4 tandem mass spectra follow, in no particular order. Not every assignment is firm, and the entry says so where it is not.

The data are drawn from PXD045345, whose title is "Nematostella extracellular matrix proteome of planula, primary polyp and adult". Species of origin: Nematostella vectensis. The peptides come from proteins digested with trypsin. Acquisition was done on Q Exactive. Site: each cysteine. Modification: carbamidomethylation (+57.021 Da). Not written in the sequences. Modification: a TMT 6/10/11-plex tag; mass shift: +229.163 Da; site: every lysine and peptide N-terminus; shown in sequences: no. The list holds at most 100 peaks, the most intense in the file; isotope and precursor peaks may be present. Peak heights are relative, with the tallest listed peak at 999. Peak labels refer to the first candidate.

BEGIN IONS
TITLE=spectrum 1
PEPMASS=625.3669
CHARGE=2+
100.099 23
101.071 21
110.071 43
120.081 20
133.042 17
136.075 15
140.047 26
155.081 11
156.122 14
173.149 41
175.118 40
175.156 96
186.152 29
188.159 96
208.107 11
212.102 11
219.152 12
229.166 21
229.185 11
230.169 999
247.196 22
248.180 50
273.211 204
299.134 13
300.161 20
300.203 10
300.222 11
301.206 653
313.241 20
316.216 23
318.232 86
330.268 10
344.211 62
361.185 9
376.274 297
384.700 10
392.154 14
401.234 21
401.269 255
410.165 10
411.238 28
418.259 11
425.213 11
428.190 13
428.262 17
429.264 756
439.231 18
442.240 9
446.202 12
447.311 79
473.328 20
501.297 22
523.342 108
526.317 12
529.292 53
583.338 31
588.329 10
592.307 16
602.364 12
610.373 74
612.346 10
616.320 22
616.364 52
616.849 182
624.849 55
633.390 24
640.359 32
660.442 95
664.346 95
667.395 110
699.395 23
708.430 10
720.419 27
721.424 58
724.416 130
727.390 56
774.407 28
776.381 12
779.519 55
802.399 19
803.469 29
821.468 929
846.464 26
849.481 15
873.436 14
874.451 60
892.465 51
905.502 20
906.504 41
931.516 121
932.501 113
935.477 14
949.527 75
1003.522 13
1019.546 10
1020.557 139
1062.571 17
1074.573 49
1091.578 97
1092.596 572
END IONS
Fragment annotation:
101.071  immonium Q
230.169  tag ion
316.216  a(1)
344.211  b(1)
376.274  y(1)
401.234  b(2)
447.311  y(2)
501.297  a(3)
529.292  b(3)
588.329  a(4)
616.320  b(4)
616.364  y(3)-NH3
633.390  y(3)
720.419  y(4)
721.424  y(4) isotope
774.407  a(5)
802.399  b(5)
873.436  b(6)
905.502  y(6)
906.504  y(6) isotope
Proposed sequence: NGQSWAK via the M+1 peak
Confidence: fair
Measured neutral mass: 1248.719 Da (M+1 peak)

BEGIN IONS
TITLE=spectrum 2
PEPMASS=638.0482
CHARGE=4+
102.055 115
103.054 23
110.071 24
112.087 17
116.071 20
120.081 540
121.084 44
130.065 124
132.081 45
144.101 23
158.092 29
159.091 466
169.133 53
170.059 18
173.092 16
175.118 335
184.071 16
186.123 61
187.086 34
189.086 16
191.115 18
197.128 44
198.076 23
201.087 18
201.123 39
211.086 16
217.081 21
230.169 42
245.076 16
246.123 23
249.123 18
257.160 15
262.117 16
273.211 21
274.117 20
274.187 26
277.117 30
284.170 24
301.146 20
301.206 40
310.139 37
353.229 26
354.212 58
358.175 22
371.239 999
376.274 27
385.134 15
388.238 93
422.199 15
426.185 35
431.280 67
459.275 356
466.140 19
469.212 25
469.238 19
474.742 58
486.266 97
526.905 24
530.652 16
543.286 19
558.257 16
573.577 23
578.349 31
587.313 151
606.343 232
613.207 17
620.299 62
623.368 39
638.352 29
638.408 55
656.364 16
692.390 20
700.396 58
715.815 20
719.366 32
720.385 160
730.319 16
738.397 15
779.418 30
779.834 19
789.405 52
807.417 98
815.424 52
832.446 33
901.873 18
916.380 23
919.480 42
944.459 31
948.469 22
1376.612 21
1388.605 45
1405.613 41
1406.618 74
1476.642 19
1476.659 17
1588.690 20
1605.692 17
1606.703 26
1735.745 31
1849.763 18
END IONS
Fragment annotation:
102.055  immonium E
112.087  immonium R-NH3
120.081  immonium F
121.084  immonium F isotope
158.092  y(1)-NH3
159.091  immonium W
169.133  int. PV-CO
173.092  int. AE-CO
175.118  y(1)
186.123  y(3)²⁺
189.086  int. TD-CO
197.128  int. PV
201.087  int. AE
217.081  int. TD
230.169  tag ion
245.076  int. ED
246.123  int. SW-CO
257.160  y(2)-NH3
262.117  int. FN
273.211  a(1)
274.117  int. SW
274.187  y(2)
301.206  b(1)
353.229  y(3)-H2O
354.212  y(3)-NH3
371.239  y(3)
388.238  b(2)
431.280  a(3)
459.275  b(3)
469.238  y(4)-NH3
486.266  y(4)
578.349  a(4)
587.313  y(5)
606.343  b(4)
692.390  a(5)
700.396  y(6)
720.385  b(5)
779.418  a(6)
789.405  b(6)-H2O
807.417  b(6)
815.424  y(7)
944.459  y(8)
1388.605  b(10)-NH3
1476.659  b(11)
1588.690  b(12)-NH3
1849.763  b(14)
Proposed sequence: ASAFNSWFENAEEDLTDPVR + a sodium ion in place of a proton (+21.982 Da) (site open)
Confidence: good
Species: Nematostella vectensis
Measured neutral mass: 2548.164 Da

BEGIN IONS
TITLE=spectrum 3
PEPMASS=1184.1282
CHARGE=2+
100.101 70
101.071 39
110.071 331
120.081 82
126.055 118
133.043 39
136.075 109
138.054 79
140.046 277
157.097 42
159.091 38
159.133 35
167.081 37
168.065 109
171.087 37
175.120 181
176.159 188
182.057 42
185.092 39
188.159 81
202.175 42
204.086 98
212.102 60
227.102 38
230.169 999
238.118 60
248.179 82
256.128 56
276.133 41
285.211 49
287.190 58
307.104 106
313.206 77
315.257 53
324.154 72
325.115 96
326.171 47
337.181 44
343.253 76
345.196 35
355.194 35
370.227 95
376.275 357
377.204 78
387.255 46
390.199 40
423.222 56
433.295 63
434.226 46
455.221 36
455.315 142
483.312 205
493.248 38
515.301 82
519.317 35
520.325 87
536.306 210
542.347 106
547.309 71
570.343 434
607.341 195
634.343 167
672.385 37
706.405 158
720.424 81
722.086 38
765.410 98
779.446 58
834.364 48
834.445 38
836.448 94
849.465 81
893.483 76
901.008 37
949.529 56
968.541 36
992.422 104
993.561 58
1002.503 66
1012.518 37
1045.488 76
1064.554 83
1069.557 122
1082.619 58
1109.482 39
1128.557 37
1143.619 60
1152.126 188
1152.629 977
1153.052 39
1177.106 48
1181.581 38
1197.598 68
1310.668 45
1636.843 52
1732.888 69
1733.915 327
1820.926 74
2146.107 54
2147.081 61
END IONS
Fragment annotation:
101.071  immonium Q
133.043  immonium C(cam)
136.075  immonium Y
230.169  tag ion
370.227  b(2)-CH4SO
376.275  y(1)
377.204  b(1)
434.226  b(2)
483.312  b(3)-CH4SO
519.317  a(3)
520.325  a(3) isotope
536.306  y(2)
547.309  b(3)
570.343  b(4)-CH4SO
607.341  y(3)
634.343  b(4)
720.424  y(4)
849.465  y(5)
1012.518  y(6)
1069.557  y(7)
1197.598  y(8)
1732.888  y(13)
Proposed sequence: M(+15.99)GLSPPEVIQGYELACK via the M+1 peak
Confidence: fair
Close rivals: M(+15.99)GLSPPEVIQ(+0.98)GYELACK [speculative]
Species: Nematostella vectensis
Measured neutral mass: 2366.242 Da (M+1 peak)

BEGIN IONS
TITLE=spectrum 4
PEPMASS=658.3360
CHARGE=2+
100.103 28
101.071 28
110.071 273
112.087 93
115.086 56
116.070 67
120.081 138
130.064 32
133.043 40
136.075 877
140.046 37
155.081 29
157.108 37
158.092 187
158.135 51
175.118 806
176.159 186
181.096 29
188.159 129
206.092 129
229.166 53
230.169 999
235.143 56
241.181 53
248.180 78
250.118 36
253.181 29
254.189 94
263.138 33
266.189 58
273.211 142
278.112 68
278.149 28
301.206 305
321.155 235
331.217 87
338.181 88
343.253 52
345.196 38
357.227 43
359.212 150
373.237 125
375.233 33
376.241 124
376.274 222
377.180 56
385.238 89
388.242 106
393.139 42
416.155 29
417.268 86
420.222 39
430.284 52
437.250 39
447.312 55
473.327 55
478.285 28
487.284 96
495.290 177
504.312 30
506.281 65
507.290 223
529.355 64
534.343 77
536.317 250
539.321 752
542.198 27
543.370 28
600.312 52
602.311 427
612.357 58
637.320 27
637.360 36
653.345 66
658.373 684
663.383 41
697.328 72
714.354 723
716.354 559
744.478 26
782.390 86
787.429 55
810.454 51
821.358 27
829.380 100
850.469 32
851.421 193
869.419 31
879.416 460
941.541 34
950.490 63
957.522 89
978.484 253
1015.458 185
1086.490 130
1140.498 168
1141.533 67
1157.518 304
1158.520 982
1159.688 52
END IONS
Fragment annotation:
112.087  immonium R-NH3
136.075  immonium Y
157.108  y(1)-H2O
158.092  y(1)-NH3
175.118  y(1)
230.169  tag ion
273.211  a(1)
301.206  b(1)
321.155  y(2)-NH3
338.181  y(2)
377.180  int. NYV
393.139  int. N(+0.98)NY
416.155  int. WN(+0.98)N
420.222  y(3)-NH3
437.250  y(3)
487.284  b(2)
600.312  y(4)
602.311  b(3)
697.328  y(5)-NH3
714.354  y(5)
716.354  b(4)
829.380  y(6)
851.421  a(5)
879.416  b(5)
950.490  a(6)
978.484  b(6)
1015.458  y(7)
Proposed sequence: AWN(+0.98)NYVYR
Confidence: firm
Modifications: deamidation on N3
Species: Nematostella vectensis
Measured neutral mass: 1314.657 Da